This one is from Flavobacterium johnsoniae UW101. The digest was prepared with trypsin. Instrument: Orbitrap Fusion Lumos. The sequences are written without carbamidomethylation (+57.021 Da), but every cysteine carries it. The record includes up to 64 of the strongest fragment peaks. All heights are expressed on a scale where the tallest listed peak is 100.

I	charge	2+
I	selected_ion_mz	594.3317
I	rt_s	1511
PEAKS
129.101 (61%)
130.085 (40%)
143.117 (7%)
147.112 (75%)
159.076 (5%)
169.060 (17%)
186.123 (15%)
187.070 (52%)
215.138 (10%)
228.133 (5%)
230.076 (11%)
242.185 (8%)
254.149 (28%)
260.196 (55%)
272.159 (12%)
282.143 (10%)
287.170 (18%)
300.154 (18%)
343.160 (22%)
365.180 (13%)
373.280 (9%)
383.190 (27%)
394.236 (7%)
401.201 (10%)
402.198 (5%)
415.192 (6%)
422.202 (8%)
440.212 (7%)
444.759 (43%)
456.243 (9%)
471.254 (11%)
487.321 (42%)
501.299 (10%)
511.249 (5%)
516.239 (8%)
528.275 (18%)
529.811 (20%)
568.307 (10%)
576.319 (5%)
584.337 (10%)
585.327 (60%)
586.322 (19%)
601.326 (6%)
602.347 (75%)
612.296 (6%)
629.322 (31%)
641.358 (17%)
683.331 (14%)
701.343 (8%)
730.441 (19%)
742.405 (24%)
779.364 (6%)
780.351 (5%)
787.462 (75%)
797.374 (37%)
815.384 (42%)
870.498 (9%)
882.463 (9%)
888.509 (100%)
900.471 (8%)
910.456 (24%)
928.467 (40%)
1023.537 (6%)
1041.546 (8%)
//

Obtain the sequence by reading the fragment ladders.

Given a precursor m/z of 594.3317 and a charge of 2+, the neutral mass equals 1186.649 Da.

The y ladder begins at 19.018 (water plus a proton) and is read from the C-terminus:
y1 147.112: +128.094 = K
y2 260.196: +113.084 = L/I
y3 373.280: +113.084 = L/I
y4 487.321: +114.041 = N
y5 602.347: +115.026 = maybe D
y6 730.441: +128.094 = K
y7 787.462: +57.021 = G
y8 888.509: +101.047 = T
Taking the last y ion from MH+ leaves 299.15 = a gap that fits L/I + W (order open)

b series, read from the N-terminus, beginning at a proton (1.007):
b? 187.070: +186.063 = a gap that fits W, or A + D, or E + G (order open)
b? 300.154: +113.084 = L/I
b? 401.201: +101.047 = T
b? 586.322: +185.121 = a gap that fits G + K (order open)
b? 701.343: +115.021 = maybe D
b? 815.384: +114.041 = N
b? 928.467: +113.083 = L/I
b? 1041.546: +113.079 = L/I
Beyond the last b ion, up to the whole peptide (MH+, less water): 128.10 = K

So far the sequence reads [gap 186.063]LTGK[gap 115.021]NLLK, with masses in place of the unread parts. Read L as L or I.

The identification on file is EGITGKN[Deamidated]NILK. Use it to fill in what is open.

- EG: calculated 186.064, observed 186.063
- N[Deamidated]: calculated 115.027, observed 115.021
Peptide mass: 1186.656 Da (calculated).

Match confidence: 0.95
Fragment matches:
mz,ion
888.509,y8
147.112,y1
787.462,y7
602.347,y5
129.101,y1-H2O
585.327,parent-H2O²⁺
260.196,y2
187.070,b2
444.759,y8²⁺
487.321,y4
815.384,b8
928.467,b9
130.085,y1-NH3
797.374,b8-H2O
383.190,b4-H2O
910.456,b9-H2O
343.160,int N[Deamidated]NI
529.811,y10²⁺
730.441,y6
586.322,b6
287.170,int TGK
300.154,b3
169.060,b2-H2O
186.123,int GK
683.331,b7-H2O
272.159,a3
230.076,int N[Deamidated]N
471.254,int KN[Deamidated]NI
282.143,b3-H2O
401.201,b4
501.299,y9²⁺
215.138,int IT
568.307,b6-H2O
456.243,int N[Deamidated]NIL
373.280,y3
870.498,y8-H2O
242.185,y2-H2O
1041.546,b10
900.471,a9
701.343,b7
440.212,b5-H2O
394.236,y7²⁺
1023.537,b10-H2O
415.192,int GKN[Deamidated]N
228.133,int NI
159.076,a2
402.198,int TGKN[Deamidated]